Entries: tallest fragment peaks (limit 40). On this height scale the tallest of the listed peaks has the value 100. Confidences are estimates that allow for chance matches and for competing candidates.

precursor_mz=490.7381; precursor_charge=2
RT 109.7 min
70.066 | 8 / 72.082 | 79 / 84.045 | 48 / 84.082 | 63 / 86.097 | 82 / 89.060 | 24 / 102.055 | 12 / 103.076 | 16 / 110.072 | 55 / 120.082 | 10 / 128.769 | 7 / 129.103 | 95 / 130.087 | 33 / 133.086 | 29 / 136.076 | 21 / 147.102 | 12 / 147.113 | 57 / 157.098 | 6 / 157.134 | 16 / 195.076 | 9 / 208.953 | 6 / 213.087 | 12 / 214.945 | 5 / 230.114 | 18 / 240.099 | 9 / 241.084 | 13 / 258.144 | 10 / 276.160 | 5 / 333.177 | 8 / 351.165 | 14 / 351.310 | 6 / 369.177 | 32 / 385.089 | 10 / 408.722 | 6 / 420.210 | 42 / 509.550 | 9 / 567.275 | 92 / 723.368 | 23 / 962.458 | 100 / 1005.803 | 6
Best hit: QEGVFSGEK - 0.99
Chemical formula: C42H65N11O16 | Theoretical neutral mass: 979.4611 Da | Intensity explained: 55% | Cleavages seen: 5 of 8 | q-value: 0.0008 | Taxon: Helicobacter pylori | Neutral mass: 979.462 Da | Residues whose order the peaks leave open: Q1-E2, G3-V4, G7-E8
Ions assigned: 129.10 -> y1-H2O; 567.28 -> y5; 72.08 -> immonium V; 84.08 -> immonium K-NH3; 147.11 -> y1; 84.05 -> immonium E-H2O; 420.21 -> y4; 130.09 -> y1-NH3; 723.37 -> y7; 230.11 -> a2; 241.08 -> b2-NH3; 102.06 -> immonium E; 120.08 -> immonium F; 258.14 -> y2-H2O; 240.10 -> b2-H2O; 333.18 -> y3

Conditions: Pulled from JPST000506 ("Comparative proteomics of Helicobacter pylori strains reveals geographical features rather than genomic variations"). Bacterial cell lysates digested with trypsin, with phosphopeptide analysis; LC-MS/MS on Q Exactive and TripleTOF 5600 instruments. Sample details: organism: Helicobacter pylori. Enzyme: trypsin.